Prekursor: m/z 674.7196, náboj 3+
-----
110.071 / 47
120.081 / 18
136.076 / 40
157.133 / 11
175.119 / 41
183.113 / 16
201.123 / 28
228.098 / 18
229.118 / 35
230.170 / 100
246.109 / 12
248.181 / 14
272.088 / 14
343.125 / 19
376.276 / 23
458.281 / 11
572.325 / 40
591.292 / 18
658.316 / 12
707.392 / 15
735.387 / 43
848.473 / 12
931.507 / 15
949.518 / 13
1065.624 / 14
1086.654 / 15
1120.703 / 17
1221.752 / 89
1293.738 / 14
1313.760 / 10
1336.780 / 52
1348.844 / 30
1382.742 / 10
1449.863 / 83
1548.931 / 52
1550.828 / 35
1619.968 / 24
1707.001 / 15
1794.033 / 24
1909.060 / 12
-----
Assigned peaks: y1 +R = 175.119 | y8 = 1120.703 | y9 +T = 1221.752 | y10 +D = 1336.780 | y11 +L = 1449.863 | y12 +V = 1548.931 | y13 +A = 1619.968 | y14 +S = 1707.001 | y15 +S = 1794.033 | y16 +D = 1909.060 | b2 +LD = 229.118 | a2 = 201.123 | SSA-18 internal = 228.098 | SSA internal = 246.109 | immonium Y = 136.076 | tag ion = 230.170
Sequences that fit:
1) LDSSAVLDTGK[+229.1629]YVGLVR - 99%
Mods: a TMT 6/10/11-plex tag on K11 | Formula: C87[13C]4H153N22[15N]O28 | Error: +0.5 ppm | Backbone bonds with an ion: 10 of 16 | From protein: Leucine-rich PPR motif-containing protein, mitochondrial (LRPPRC, P42704) | Location: 740-756 | Precursor neutral mass: 2021.137 Da

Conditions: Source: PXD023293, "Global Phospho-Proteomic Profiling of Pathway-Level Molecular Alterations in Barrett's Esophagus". The sample analysed here came from Homo sapiens. The protein sample was treated with trypsin for digestion. Measured on Q Exactive HF-X. Where isotope peaks gave a fragment's charge, it was converted to its singly charged m/z.